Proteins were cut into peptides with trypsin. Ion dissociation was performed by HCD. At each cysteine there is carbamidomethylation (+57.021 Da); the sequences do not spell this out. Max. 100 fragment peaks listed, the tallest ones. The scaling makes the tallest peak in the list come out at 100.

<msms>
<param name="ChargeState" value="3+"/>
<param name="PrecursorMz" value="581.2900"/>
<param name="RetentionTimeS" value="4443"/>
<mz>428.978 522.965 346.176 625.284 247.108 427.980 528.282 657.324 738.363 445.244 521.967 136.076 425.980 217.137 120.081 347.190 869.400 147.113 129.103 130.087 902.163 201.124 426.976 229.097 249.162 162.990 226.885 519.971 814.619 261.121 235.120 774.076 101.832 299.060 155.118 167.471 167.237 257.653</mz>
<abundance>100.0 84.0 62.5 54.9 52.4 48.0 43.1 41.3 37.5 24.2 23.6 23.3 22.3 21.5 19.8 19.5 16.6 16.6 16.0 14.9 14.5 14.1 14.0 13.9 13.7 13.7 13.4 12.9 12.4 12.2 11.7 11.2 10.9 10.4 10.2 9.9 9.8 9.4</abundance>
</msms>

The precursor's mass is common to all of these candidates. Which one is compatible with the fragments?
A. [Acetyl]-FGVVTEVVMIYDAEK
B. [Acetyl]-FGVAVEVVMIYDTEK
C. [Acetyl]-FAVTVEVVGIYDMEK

Best fit: A
Matches among the b and y ions: 8 for A, 3 for B and 2 for C.

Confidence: probable, 90%
Annotated peaks: 346.176: b3; 625.284: y5; 247.108: b2; 528.282: b5-H2O; 657.324: b6-H2O; 738.363: y6; 445.244: b4; 136.076: imm(Y); 120.081: imm(F); 347.190: y3; 869.400: y7; 147.113: y1; 129.103: y1-H2O; 130.087: y1-NH3; 201.124: internal VT; 229.097: b2-H2O